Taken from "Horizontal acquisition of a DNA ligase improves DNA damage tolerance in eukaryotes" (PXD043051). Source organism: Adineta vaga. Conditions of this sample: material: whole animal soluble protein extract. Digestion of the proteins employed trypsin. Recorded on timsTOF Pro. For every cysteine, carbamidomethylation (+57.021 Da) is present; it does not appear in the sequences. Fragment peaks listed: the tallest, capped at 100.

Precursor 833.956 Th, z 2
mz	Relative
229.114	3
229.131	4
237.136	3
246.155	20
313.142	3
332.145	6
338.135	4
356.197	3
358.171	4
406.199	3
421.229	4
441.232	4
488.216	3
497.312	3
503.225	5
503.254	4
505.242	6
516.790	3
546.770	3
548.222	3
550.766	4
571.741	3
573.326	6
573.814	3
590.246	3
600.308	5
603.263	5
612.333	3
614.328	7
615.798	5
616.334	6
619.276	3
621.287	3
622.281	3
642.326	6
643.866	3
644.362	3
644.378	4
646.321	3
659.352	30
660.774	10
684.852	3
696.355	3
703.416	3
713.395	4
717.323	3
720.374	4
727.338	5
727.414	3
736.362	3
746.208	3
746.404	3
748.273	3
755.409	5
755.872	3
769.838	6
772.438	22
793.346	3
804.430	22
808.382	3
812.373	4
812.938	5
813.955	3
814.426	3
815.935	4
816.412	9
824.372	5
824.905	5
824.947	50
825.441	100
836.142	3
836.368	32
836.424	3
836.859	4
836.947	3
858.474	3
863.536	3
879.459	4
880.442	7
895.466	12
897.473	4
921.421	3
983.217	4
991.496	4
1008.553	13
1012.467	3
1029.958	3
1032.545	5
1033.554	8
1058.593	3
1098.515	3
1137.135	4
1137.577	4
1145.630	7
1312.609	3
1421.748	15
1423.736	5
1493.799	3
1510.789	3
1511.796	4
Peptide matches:
1. RPLYEIPYLFEAR	99%
Chemical formula: C80H119N19O20; Bonds covered: 7 of 12; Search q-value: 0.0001; Precursor neutral mass: 1665.897 Da
Annotated peaks: y2-NH3 at 229.131 | b2-NH3 at 237.136 | y2 at 246.155 | y3-NH3 at 358.171 | internal LYE at 406.199 | y4-NH3 at 505.242 | b9++ at 573.326 | internal PLYEI at 616.334 | b5-NH3 at 642.326 | b5 at 659.352 | b6-NH3 at 755.409 | b6 at 772.438 | parent-H2O++ at 824.947 | parent-NH3++ at 825.441 | y7 at 895.466 | y8 at 1008.553 | b8 at 1032.545 | y9 at 1137.577 | b9 at 1145.630 | b11 at 1421.748 | y12 at 1510.789 | y12 M+1 at 1511.796